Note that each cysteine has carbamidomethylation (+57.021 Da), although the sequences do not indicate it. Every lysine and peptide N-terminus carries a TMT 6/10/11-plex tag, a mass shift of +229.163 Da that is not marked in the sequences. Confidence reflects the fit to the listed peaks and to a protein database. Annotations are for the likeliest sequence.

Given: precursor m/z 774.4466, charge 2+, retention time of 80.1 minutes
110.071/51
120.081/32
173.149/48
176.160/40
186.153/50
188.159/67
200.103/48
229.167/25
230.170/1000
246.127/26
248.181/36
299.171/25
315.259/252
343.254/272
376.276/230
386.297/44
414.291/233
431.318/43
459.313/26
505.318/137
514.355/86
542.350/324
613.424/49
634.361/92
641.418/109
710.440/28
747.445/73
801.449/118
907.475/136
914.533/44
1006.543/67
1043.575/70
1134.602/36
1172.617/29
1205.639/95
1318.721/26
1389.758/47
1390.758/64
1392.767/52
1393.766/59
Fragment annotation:
mz,ion
230.170,intact tag
542.350,b3
343.254,b1
315.259,a1
414.291,b2
376.276,y1
505.318,y2
907.475,y5
801.449,b5
641.418,b4
1205.639,y8
634.361,y3
514.355,a3
747.445,y4
1043.575,b7
1006.543,y6
613.424,a4
200.103,internal-AQ
914.533,b6
386.297,a2
1134.602,y7
1172.617,b8
299.171,internal-AQV
Rank 1: IAQVCLEEK
ID confidence: 99%
Close rivals: none found
Mass error: -0.5 ppm; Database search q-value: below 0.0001; Protein: Protein furry homolog (Fry, E9Q8I9); Taxon: Mus musculus; Residues whose order the peaks leave open: none

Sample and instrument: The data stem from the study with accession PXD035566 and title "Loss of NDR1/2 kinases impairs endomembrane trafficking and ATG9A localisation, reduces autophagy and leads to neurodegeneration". The sample under study is from Mus musculus. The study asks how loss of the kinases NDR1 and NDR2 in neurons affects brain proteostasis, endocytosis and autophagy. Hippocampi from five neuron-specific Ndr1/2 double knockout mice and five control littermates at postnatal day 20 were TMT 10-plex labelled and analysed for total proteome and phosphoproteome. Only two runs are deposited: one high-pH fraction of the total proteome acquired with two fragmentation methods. Conditions of this sample: strain: C57BL/6J background; material: hippocampus; time: postnatal day 20; extract: total proteome (phospho-enrichment flow-through), high-pH reversed-phase fraction; tmt mix: 5 control and 5 Ndr1/2 double knockout hippocampi; fraction: high-pH fraction 4. Enzyme used for proteolysis: trypsin. Fragmentation by HCD; spectra measured on Orbitrap Eclipse.